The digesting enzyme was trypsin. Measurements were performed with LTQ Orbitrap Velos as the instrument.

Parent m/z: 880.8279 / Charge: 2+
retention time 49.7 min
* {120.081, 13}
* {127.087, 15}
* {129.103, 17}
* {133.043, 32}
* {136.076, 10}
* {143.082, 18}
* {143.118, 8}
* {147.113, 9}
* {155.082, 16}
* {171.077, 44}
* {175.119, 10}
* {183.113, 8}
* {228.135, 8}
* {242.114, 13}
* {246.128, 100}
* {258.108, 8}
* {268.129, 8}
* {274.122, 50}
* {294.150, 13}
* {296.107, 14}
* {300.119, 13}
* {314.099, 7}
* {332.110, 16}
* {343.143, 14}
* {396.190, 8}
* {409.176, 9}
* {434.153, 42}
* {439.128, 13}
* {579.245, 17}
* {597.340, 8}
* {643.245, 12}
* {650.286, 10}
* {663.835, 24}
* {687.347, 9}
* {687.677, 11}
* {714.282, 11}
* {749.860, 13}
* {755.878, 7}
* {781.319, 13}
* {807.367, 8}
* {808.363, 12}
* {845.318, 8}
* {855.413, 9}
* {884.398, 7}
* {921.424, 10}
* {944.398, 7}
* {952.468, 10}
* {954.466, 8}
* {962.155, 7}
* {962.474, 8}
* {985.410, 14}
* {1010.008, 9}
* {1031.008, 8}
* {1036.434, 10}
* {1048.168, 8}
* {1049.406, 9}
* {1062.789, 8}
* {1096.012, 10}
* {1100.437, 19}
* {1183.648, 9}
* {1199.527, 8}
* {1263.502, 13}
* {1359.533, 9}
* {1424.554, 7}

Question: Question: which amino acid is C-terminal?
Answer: K, lysine.

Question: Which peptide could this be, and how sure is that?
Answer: C(cam)LC(cam)YDGFMASM(ox)DM(ox)K, near certain

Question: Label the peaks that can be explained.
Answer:
| m/z | ion |
|---|---|
| 120.081 | imm F |
| 129.103 | y1-H2O |
| 133.043 | a1 |
| 136.076 | imm Y |
| 147.113 | y1 |
| 246.128 | a2 |
| 274.122 | b2 |
| 294.150 | y2 |
| 409.176 | y3 |
| 434.153 | b3 |
| 439.128 | internal-C(cam)YD |
| 579.245 | y5-CH4SO |
| 643.245 | y5 |
| 650.286 | y6-CH4SO |
| 714.282 | y6 |
| 781.319 | y7-CH4SO |
| 845.318 | y7 |
| 985.410 | y9-CH4SO |
| 1049.406 | y9 |
| 1100.437 | y10-CH4SO |
| 1263.502 | y11-CH4SO |

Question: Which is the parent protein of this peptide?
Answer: Fibrillin-2 (Fbn2, Q61555), residues 1301 to 1314.

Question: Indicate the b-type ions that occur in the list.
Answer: b2 and b3.